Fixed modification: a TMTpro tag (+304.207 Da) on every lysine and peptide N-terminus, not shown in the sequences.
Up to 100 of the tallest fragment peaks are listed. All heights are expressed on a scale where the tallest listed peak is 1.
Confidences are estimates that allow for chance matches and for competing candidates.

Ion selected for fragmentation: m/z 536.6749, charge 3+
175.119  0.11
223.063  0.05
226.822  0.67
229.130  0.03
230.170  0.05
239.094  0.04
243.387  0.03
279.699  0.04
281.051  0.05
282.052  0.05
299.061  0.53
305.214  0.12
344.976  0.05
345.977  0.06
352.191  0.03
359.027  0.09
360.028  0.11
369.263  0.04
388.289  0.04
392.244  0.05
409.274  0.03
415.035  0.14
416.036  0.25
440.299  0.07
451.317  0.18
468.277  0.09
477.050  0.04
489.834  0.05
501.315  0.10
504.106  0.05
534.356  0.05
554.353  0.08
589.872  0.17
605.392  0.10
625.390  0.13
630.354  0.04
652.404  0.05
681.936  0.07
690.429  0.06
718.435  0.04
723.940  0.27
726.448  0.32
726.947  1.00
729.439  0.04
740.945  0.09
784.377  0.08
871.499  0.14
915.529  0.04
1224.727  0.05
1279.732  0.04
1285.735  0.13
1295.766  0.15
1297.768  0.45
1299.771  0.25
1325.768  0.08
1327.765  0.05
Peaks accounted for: 175.119 y1 | 501.315 y5 | 630.354 y6 | 871.499 y9 | 369.263 b1^2 | 440.299 b3^2 | 489.834 b4^2 | 554.353 b5^2 | 589.872 b6^2 | 625.390 b7^2 | 681.936 b8^2 | 229.130 y2-17 | 305.214 intact tag
Sequence: KAAVEAAIAR
How sure: high, 90%
Mods: only the fixed ones
Molecular formula: C59[13C]14H128N16[15N]4O19
Precursor error: +0.8 ppm
Explained intensity: 16%
Backbone bonds with an ion: 8 of 9

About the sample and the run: Protein cleavage by trypsin. Data acquired on Orbitrap Fusion Lumos.